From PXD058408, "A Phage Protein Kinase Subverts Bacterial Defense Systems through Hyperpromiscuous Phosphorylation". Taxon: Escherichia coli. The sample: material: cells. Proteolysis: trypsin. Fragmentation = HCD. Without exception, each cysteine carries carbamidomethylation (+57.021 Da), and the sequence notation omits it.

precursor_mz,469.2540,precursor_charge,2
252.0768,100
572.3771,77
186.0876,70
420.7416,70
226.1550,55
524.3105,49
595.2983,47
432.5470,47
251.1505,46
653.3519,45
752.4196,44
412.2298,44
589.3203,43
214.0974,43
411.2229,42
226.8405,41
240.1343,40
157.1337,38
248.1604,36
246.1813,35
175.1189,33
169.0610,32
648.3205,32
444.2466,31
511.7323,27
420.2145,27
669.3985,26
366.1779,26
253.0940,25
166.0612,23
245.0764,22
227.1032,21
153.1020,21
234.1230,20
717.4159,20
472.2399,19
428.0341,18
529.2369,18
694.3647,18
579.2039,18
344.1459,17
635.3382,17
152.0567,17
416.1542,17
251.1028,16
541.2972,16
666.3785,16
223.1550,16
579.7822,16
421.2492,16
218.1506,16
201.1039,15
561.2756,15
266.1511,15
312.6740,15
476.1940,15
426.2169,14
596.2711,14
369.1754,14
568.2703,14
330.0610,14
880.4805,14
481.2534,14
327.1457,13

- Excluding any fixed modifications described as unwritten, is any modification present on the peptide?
  No reportable modification.

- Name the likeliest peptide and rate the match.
  1. ANVEIYTK: very strong, 99%

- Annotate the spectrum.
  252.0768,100 [none]
572.3771,77 [none]
186.0876,70 [b2]
420.7416,70 [none]
226.1550,55 [none]
524.3105,49 [y4]
595.2983,47 [none]
432.5470,47 [none]
251.1505,46 [none]
653.3519,45 [y5]
752.4196,44 [y6]
412.2298,44 [none]
589.3203,43 [none]
214.0974,43 [none]
411.2229,42 [y3]
226.8405,41 [none]
240.1343,40 [none]
157.1337,38 [none]
248.1604,36 [y2]
246.1813,35 [none]
175.1189,33 [none]
169.0610,32 [b2-NH3]
648.3205,32 [none]
444.2466,31 [none]
511.7323,27 [none]
420.2145,27 [none]
669.3985,26 [none]
366.1779,26 [none]
253.0940,25 [none]
166.0612,23 [none]
245.0764,22 [none]
227.1032,21 [none]
153.1020,21 [none]
234.1230,20 [none]
717.4159,20 [none]
472.2399,19 [none]
428.0341,18 [none]
529.2369,18 [none]
694.3647,18 [none]
579.2039,18 [none]
344.1459,17 [none]
635.3382,17 [y5-H2O]
152.0567,17 [none]
416.1542,17 [none]
251.1028,16 [none]
541.2972,16 [none]
666.3785,16 [none]
223.1550,16 [none]
579.7822,16 [none]
421.2492,16 [none]
218.1506,16 [none]
201.1039,15 [none]
561.2756,15 [none]
266.1511,15 [none]
312.6740,15 [none]
476.1940,15 [none]
426.2169,14 [none]
596.2711,14 [none]
369.1754,14 [none]
568.2703,14 [none]
330.0610,14 [none]
880.4805,14 [none]
481.2534,14 [none]
327.1457,13 [none]
Probable second peptide in the scan: LHDYYKDEVVK (3+), giving 246.1813: y2, 251.1505: b2, 366.1779: b3, 589.3203: y5, 717.4159: y6, 880.4805: y7